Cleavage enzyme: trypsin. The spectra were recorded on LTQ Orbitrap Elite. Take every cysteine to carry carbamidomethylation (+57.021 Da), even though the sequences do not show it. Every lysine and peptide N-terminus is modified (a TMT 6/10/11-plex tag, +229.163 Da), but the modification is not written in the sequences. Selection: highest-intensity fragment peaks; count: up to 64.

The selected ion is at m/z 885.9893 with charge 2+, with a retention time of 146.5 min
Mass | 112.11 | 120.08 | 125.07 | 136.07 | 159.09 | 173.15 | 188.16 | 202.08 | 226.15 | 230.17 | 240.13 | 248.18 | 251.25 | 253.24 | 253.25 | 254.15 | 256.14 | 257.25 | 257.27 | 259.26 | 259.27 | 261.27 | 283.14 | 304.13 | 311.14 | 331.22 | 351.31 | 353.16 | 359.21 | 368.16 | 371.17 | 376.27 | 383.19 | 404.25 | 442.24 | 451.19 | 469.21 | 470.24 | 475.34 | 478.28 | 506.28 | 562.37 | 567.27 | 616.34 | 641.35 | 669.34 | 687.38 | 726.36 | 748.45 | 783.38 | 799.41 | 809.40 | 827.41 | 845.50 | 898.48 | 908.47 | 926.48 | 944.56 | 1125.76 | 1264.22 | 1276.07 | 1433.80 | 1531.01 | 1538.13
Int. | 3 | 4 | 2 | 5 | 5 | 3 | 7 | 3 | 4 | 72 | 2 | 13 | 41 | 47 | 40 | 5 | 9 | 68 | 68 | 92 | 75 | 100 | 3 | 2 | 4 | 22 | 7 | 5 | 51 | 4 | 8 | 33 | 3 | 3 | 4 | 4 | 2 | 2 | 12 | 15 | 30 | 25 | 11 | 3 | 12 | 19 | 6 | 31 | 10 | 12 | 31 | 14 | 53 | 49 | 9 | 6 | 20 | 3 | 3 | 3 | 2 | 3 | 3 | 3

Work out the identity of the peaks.
120.08 (imm(F)); 136.07 (imm(Y)); 159.09 (imm(W)); 230.17 (intact tag); 331.22 (a1+); 353.16 (internal PWS-H2O); 359.21 (b1+); 368.16 (internal FYG); 371.17 (internal PWS); 376.27 (y1+); 469.21 (internal FYGT); 470.24 (internal VPWS); 475.34 (y2+); 478.28 (a2+); 506.28 (b2+); 562.37 (y3+); 641.35 (a3+); 669.34 (b3+); 726.36 (b4+); 748.45 (y4+); 799.41 (a5+); 809.40 (b5-H2O+); 827.41 (b5+); 845.50 (y5+); 898.48 (a6+); 908.47 (b6-H2O+); 926.48 (b6+); 944.56 (y6+)

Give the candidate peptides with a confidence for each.
EFYGTVPWSVK
Probability: 0.99
Other contenders: nothing close